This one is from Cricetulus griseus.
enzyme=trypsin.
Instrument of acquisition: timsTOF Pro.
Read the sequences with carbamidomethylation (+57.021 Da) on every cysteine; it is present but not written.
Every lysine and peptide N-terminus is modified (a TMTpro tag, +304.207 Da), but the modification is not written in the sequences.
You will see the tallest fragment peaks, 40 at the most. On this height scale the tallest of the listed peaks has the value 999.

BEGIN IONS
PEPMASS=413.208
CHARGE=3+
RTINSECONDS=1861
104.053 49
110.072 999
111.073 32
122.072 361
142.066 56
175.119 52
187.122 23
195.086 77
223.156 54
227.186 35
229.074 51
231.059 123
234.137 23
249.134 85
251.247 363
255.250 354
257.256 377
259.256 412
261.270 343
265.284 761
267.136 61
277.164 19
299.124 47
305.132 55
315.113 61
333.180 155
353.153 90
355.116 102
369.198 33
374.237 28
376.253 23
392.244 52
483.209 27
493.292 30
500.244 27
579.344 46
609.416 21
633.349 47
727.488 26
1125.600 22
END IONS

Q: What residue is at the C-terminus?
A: R, that is, arginine.

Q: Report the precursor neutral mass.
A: 1236.602 Da. Working: subtract the proton mass 1.00728 from the m/z, then multiply by 3.

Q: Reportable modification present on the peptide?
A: The answer is no.

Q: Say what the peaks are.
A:
m/z 175.119: y1 +R
m/z 369.198: y3 +GH
m/z 500.244: y4 +M
m/z 392.244: b1 +S
m/z 493.292: b2 +T
m/z 483.209: y4-NH3
m/z 579.344: a3
m/z 104.053: immonium M
m/z 110.072: immonium H

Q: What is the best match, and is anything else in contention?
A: STNMMGHR (prob. 98%)

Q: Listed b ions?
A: b1 and b2.

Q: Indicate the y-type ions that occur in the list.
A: y1, y3 and y4.